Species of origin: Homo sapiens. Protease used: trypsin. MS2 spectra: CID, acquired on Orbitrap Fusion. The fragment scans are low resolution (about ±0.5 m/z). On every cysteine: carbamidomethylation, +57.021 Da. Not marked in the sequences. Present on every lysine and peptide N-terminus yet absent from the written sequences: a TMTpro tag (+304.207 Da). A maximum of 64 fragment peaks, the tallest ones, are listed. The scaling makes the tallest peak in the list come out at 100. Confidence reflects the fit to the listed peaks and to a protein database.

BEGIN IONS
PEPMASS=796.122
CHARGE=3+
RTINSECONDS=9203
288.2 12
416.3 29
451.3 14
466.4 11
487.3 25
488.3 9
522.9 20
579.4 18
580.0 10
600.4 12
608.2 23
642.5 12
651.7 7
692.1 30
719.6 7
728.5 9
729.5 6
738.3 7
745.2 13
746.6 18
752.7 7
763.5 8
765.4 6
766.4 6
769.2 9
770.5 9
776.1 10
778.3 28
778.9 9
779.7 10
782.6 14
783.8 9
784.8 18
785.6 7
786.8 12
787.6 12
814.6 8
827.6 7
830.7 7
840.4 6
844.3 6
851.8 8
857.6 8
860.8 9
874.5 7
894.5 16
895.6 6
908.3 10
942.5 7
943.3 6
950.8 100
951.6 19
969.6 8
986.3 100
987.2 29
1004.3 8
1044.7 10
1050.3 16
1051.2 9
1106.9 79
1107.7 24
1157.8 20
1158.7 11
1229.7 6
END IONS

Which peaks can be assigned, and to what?
288.2 → y2+ +LR
416.3 → y3+ +Q
487.3 → y4+ +A
600.4 → y5+ +L
1229.7 → y11+
746.6 → b4+
874.5 → b5+ +Q
1044.7 → b7+ +GL
1157.8 → b8+ +I
608.2 → b9++ +G
651.7 → b10++ +S
765.4 → b12++ +VE
950.8 → b15++ +EQL
986.3 → b16++ +A
1050.3 → b17++ +Q
1106.9 → b18++ +L
719.6 → y13-H2O++
642.5 → b10-H2O++
692.1 → b11-H2O++
857.6 → y7+ or b5-NH3+
488.3 → y4+ M+1
1158.7 → b8+ M+1

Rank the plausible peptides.
LSQIQGLIGSVEEQLAQLR [confident, 99%]

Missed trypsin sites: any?
The peptide contains none.

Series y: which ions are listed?
y2, y3, y4, y5 and y11.

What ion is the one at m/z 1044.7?
At m/z 1044.7: b7+, corresponding to the first 7 residues (LSQIQGL), charge 1+.